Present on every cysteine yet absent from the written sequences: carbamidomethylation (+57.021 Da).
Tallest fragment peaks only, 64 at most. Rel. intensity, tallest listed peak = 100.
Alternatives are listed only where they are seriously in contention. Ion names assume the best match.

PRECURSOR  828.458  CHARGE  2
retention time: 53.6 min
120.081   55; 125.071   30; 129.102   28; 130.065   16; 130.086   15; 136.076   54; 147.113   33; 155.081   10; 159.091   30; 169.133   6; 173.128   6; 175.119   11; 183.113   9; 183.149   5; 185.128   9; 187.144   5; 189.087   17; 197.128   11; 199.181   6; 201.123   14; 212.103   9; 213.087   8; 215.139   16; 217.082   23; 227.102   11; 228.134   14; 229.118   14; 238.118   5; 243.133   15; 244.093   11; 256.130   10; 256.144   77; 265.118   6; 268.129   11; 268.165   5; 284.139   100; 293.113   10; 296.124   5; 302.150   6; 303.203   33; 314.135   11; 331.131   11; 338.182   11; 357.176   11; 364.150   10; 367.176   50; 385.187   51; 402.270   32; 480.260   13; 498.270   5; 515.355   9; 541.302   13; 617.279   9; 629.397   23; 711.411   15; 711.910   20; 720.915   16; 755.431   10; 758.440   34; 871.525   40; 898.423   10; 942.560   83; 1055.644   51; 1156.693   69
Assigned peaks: 147.113 = y1 +K; 303.203 = y3 +GV; 402.270 = y4 +V; 515.355 = y5 +I; 629.397 = y6 +N; 758.440 = y7 +E; 871.525 = y8 +L; 942.560 = y9 +A; 1055.644 = y10 +L; 1156.693 = y11 +T; 217.082 = b2 +SE; 314.135 = b3 +P; 129.102 = y1-H2O; 130.086 = y1-NH3; 711.411 = y13-H2O 2+; 296.124 = b3-H2O; 189.087 = a2; 357.176 = internal LEN; 367.176 = internal PWT-H2O; 385.187 = internal PWT; 498.270 = internal PWTL; 159.091 = imm. W; 711.910 = y13-H2O 2+ isotope
Shortlist: {"SEPWTLALENIVGVK": 0.99}
Modified residues: none; Bond coverage: 12 of 14; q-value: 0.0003; Observed mass: 1654.901 Da

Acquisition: The proteins were cleaved with trypsin. Spectra were acquired by HCD fragmentation; the instrument was Q Exactive.